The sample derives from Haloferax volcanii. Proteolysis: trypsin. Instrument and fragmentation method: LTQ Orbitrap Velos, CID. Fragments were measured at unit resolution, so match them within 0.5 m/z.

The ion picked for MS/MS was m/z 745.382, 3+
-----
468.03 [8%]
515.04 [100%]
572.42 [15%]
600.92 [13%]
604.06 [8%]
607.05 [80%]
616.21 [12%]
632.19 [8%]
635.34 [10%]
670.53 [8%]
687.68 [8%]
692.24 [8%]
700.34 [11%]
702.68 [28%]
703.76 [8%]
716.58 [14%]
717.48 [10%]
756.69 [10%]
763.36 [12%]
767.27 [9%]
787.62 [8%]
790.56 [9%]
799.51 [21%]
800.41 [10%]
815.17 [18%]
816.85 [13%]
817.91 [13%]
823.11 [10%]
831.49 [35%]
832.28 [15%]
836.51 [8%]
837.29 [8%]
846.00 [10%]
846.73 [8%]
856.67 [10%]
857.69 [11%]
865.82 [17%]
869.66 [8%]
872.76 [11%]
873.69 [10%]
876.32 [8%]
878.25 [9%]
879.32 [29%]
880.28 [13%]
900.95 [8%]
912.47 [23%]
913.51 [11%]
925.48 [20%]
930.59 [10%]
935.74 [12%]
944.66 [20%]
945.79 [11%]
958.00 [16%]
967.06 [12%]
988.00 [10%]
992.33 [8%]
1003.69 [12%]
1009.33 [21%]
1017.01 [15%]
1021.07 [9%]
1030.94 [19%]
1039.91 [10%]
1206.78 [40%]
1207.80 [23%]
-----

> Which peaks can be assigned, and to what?
y8++ (515.04), y9++ (572.42), b10++ (604.06), y14+++ (607.05), y5-NH3+ (670.53), y5+ or b17+++ (687.68), y11++ or b6+ (702.68), y12++ (767.27), b7+ or y13++ (831.49), b8+ (944.66), b8+ isotope (945.79), b17++ (1030.94), b10+ (1206.78), b10+ isotope (1207.80)

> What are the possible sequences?
- SITDREELFDVLEQVRER 99%